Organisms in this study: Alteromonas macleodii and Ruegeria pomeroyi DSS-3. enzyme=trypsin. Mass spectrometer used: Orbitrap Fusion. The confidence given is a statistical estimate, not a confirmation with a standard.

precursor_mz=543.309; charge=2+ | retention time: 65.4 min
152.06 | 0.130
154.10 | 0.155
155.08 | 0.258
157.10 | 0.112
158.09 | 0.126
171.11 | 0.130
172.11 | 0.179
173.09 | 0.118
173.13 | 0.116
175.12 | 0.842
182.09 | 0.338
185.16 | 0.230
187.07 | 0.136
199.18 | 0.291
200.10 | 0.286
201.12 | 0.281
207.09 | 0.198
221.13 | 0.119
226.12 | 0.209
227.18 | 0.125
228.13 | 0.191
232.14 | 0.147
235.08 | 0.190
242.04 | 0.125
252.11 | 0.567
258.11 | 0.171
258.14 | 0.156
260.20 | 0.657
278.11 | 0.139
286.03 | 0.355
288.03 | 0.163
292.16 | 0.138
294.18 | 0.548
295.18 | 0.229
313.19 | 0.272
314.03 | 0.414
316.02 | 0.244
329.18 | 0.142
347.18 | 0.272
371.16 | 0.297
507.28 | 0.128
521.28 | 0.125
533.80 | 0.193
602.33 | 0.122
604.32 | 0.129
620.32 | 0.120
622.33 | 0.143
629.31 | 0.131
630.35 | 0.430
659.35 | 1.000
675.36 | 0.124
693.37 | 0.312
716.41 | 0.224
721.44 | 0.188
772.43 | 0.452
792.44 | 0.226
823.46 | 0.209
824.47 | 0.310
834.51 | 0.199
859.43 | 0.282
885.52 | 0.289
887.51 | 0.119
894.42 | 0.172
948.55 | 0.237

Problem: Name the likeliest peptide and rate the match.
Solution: HNLGVTAVFK (99%)

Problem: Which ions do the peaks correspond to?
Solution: 252.11 (b2), 294.18 (y2), 693.37 (b7), 347.18 (b7++), 948.55 (y9), 792.44 (b8), 834.51 (y8), 235.08 (b2-NH3), 721.44 (y7), 258.14 (int. GVT), 622.33 (b6), 329.18 (int. GVTA), 604.32 (b6-H2O), 521.28 (b5), 675.36 (b7-H2O)
Probably mixed in: QALIGAQLDR, charge 2, m/z 542.81; its peaks: 175.12 (y1), 200.10 (b2), 313.19 (b3), 602.33 (y5), 659.35 (y6), 772.43 (y7)